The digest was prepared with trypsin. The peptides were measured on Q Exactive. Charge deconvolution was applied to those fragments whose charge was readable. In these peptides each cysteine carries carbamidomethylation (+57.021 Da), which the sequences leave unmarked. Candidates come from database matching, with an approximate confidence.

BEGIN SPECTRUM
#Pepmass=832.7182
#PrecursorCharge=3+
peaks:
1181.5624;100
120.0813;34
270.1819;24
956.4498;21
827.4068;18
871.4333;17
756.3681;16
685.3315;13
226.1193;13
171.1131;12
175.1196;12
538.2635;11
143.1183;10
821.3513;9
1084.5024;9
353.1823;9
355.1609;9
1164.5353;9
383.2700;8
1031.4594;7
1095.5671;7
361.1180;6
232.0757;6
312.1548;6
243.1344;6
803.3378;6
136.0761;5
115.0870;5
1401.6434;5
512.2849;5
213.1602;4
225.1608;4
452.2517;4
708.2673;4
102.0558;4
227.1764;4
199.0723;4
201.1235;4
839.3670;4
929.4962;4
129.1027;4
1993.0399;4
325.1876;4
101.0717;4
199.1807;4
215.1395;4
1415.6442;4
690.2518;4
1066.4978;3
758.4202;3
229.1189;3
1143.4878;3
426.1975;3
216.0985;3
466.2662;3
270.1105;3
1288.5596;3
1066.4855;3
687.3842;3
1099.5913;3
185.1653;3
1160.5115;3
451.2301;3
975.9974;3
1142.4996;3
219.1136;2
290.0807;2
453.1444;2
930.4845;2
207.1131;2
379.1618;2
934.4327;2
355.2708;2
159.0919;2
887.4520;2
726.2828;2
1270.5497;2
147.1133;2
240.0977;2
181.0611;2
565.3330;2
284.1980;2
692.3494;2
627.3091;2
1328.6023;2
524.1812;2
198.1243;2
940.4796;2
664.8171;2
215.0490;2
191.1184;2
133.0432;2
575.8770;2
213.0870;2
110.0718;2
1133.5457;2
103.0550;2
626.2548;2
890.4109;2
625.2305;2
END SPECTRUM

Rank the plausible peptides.
- ACEYTTILESFPQEAAFSFER (confidence 0.99)

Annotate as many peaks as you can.
imm. Q 101.0717 | imm. E 102.0558 | imm. F 120.0813 | imm. C(cam) 133.0432 | imm. Y 136.0761 | y1 175.1196 | int. AF-28 191.1184 | int. IL-28 199.1807 | int. TI 215.1395 | int. AF 219.1136 | y3^2 226.1193 | int. IL 227.1764 | b2 232.0757 | int. LE 243.1344 | int. CE 290.0807 | int. PQE 355.1609 | b3 361.1180 | int. PQEA 426.1975 | y3 451.2301 | int. CEY 453.1444 | b4 524.1812 | y4 538.2635 | b5 625.2305 | y11^2 664.8171 | y5 685.3315 | b6-18 708.2673 | b6 726.2828 | y6 756.3681 | b7-18 821.3513 | y7 827.4068 | b7 839.3670 | b8-18 934.4327 | y8 956.4498 | y9-18 1066.4978 | y9 1084.5024 | y10-17 1164.5353 | y10 1181.5624